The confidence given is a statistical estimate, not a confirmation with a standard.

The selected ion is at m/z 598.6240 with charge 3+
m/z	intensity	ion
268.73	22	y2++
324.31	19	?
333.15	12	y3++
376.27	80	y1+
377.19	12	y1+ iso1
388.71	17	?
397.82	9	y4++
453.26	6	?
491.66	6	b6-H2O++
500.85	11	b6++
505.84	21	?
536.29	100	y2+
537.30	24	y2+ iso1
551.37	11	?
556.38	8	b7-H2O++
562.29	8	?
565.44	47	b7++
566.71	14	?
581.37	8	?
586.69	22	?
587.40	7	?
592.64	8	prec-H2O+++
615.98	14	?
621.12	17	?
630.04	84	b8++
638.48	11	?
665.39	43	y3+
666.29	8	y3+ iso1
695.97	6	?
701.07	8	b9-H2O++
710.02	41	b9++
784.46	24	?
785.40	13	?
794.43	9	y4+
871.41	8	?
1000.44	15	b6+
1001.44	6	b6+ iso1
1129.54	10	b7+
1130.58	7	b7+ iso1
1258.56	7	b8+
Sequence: (tmt)-VFSNYC(cam)EEC(cam)K(tmt), 0.99
Modified residues: a TMT 6/10/11-plex tag on the N-terminus, carbamidomethylation on C6, carbamidomethylation on C9 and a TMT 6/10/11-plex tag on K10; Molecular formula: C72[13C]8H122N16[15N]2O24S2; Monoisotopic mass: 1792.8530 Da; Error: -1.6 ppm; Share of listed intensity explained: 72%; Backbone bonds with an ion: 4 of 9; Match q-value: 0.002; Protein match: Four and a half LIM domains protein 5 (FHL5, Q5TD97); Precursor neutral mass: 1792.850 Da

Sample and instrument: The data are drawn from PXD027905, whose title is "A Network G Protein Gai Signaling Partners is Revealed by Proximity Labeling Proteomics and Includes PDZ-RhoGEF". Species sampled: Homo sapiens. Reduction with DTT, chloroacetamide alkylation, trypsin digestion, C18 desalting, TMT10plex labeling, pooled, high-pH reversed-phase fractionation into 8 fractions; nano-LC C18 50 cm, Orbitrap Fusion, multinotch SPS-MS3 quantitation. The protein sample was treated with trypsin for digestion. Setup: Orbitrap Fusion, CID. Expect fragment mass errors of up to 0.5 m/z.